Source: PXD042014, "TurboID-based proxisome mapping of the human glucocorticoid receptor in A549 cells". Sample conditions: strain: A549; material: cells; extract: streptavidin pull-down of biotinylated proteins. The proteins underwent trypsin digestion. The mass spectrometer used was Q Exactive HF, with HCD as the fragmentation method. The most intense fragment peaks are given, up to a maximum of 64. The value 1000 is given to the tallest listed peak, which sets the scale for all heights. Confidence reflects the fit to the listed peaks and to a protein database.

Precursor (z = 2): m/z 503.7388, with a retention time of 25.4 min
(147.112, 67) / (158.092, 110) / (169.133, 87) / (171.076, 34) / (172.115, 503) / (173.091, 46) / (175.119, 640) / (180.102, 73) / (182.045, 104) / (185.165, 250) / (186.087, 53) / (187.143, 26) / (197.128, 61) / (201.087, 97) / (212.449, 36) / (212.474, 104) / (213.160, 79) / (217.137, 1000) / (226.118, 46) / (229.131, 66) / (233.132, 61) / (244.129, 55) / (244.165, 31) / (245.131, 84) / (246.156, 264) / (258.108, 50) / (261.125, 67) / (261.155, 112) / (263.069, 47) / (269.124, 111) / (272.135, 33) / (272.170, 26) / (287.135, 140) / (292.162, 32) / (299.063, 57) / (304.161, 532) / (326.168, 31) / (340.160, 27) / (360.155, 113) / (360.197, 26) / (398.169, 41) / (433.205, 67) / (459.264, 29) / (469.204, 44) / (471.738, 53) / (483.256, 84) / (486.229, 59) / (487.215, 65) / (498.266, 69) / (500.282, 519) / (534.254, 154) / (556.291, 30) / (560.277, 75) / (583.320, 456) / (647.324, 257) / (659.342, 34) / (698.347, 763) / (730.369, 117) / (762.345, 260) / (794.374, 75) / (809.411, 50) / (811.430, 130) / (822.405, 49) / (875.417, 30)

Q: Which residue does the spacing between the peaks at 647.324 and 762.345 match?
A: A difference of 115.021 is observed; it matches aspartate (D), residue mass 115.027.

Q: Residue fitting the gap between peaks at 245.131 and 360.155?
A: The spacing comes out at 115.024. That corresponds to aspartate (D), residue mass 115.027.

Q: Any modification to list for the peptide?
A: Yep: oxidation on M4.

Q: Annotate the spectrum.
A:
y1 +R	175.12
y2 +E	304.16
y4 +PV	500.28
y5 +M[Oxidation]	647.32
y6 +D	762.35
b2 +MI	245.13
b3 +D	360.16
y1-NH3	158.09
y2-NH3	287.14
y4-NH3	483.26
y5-CH4SO	583.32
y6-CH4SO	698.35
y7-CH4SO	811.43
a2	217.14
p-CH4SO++	471.74
PV-CO internal	169.13
PV internal	197.13
DM[Oxidation] internal	263.07
PVE internal	326.17

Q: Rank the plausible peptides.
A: MIDM[Oxidation]PVER, probability 0.99

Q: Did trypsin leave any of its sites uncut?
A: Missed cleavages: none.

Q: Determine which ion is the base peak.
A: For m/z 217.137, the assignment is a2: the first 2 residues (MI), charge 1+, minus CO.

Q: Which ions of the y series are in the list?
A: y1, y2, y4, y5 and y6.

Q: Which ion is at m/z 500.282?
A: The ion y4 accounts for m/z 500.282: the last 4 residues (PVER), charge 1+.